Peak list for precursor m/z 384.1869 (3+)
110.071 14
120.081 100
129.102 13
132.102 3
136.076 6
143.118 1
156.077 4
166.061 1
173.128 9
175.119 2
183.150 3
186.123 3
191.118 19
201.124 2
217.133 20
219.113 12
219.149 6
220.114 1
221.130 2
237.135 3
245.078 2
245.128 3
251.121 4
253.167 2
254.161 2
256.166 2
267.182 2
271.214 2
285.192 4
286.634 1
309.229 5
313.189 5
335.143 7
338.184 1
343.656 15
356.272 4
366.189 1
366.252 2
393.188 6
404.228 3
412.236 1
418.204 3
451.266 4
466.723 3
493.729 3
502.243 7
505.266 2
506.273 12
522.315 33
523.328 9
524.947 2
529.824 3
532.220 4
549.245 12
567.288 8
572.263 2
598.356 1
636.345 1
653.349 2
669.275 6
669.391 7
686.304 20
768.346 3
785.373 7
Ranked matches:
1. FAFVHMREN - high, 99%
Modified residues: none
Molecular formula: C52H75N15O13S
Precursor mass error: -0.1 ppm
Matched intensity: 55%
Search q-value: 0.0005
Protein: RNA-binding protein 14 (RBM14, Q96PK6)
Species: Homo sapiens
Annotated peaks: 418.204 = y3, 549.245 = y4, 686.304 = y5, 343.656 = y5^2, 785.373 = y6, 393.188 = y6^2, 466.723 = y7^2, 502.243 = y8^2, 219.113 = b2, 245.078 = y2-NH3, 532.220 = y4-NH3, 669.275 = y5-NH3, 335.143 = y5-NH3^2, 768.346 = y6-NH3, 493.729 = y8-NH3^2, 191.118 = a2, 338.184 = a3, 237.135 = internal-VH, 110.071 = immonium H, 120.081 = immonium F

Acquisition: Organisms in this study: Escherichia coli and Homo sapiens. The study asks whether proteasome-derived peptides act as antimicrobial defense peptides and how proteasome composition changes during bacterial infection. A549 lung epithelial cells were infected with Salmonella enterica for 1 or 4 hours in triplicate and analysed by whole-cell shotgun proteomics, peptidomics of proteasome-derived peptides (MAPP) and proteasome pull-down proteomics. Sample conditions: strain: A549; material: cells. The peptides were measured without protease digestion. Spectra were recorded on Orbitrap Exploris 480 using HCD fragmentation.